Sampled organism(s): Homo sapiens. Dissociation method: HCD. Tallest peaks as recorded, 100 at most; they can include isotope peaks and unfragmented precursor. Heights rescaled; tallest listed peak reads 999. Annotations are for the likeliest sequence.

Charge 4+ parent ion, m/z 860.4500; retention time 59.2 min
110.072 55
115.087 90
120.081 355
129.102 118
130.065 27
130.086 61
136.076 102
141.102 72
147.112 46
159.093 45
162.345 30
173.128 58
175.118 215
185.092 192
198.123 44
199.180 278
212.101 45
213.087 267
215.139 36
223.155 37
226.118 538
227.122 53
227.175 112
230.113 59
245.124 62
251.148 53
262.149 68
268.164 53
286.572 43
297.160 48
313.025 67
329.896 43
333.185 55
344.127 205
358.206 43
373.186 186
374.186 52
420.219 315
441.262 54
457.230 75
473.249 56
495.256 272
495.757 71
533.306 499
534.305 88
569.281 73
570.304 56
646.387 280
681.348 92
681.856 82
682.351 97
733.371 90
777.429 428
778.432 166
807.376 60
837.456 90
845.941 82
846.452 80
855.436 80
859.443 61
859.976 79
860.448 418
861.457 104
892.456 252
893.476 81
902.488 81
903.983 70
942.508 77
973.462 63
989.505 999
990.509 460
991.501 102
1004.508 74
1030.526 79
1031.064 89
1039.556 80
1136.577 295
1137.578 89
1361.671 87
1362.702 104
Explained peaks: y1 +R at 175.118; y2 +S at 262.149; y3 +A at 333.185; y4 +S at 420.219; y5 +L at 533.306; y6 +I at 646.387; y7 +M at 777.429; y8 +D at 892.456; y9 +P at 989.505; y9(2+) at 495.256; y10 +F at 1136.577; y12 +PQ at 1361.671; y12(2+) at 681.348; b19(2+) at 1039.556; y2-NH3 at 245.124; b3-H2O(2+) at 198.123; b15-H2O(2+) at 837.456; precursor(4+) at 860.448; int(PD-CO) at 185.092; int(IL-CO) at 199.180; int(TQ-H2O) at 212.101; int(PD) at 213.087; int(TL) at 215.139; int(PQ) at 226.118; int(IL) at 227.175; int(TQ) at 230.113; int(PDM) at 344.127; int(PQF) at 373.186; Imm-H at 110.072; Imm-F at 120.081; Imm-W at 159.093; int(PQ) isotope at 227.122; int(PQF) isotope at 374.186; y9(2+) isotope at 495.757; y5 isotope at 534.305; y12(2+) isotope at 681.856; y12(2+) 2nd isotope at 682.351; y7 isotope at 778.432; y9 isotope at 990.509; y10 isotope at 1137.578
Candidates:
* (ac)-TLRGTLKGHNGWVTQIATTPQFPDMILSASR (90%)
PTMs: acetylation on the N-terminus
Calculated monoisotopic mass: 3437.7878 Da
Mass error: -4.9 ppm
Explained intensity: 75%
Backbone bonds with an ion: 11 of 30
Protein: Small ribosomal subunit protein RACK1 (RACK1, P63244)
Position in protein: 6-36
Organism: Homo sapiens
Stretches of unproven order: T1-T19, P20-Q21